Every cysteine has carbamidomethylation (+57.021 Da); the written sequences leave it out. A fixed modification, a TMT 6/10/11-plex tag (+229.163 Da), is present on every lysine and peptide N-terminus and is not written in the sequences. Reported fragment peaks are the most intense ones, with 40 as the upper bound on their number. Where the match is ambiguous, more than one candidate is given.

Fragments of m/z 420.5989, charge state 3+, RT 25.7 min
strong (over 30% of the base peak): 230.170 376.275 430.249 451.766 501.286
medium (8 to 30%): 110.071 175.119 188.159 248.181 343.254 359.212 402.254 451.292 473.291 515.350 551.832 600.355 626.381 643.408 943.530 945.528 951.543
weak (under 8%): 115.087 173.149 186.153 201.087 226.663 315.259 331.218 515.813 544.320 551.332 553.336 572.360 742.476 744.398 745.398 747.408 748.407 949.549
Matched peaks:
mz,ion
376.275,y1 +K
451.292,y6^2
359.212,b1 +E
430.249,b2 +A
501.286,b3 +A
600.355,b4 +V
515.350,y2-NH3
643.408,y3-NH3
742.476,y4-NH3
331.218,a1
402.254,a2
473.291,a3
572.360,a4
230.170,cleaved tag
Candidate sequences:
  EAAVQRK: 95%
Modifications: only the fixed ones
Precursor error: -1.1 ppm
Matched intensity: 60%
Organism: Mus musculus
Order taken from the database: Q5-R6

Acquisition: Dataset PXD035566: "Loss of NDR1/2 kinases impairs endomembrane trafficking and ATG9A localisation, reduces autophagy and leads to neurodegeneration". Organism of origin: Mus musculus. The peptides come from proteins digested with trypsin. How were the spectra acquired? On Orbitrap Eclipse, using HCD.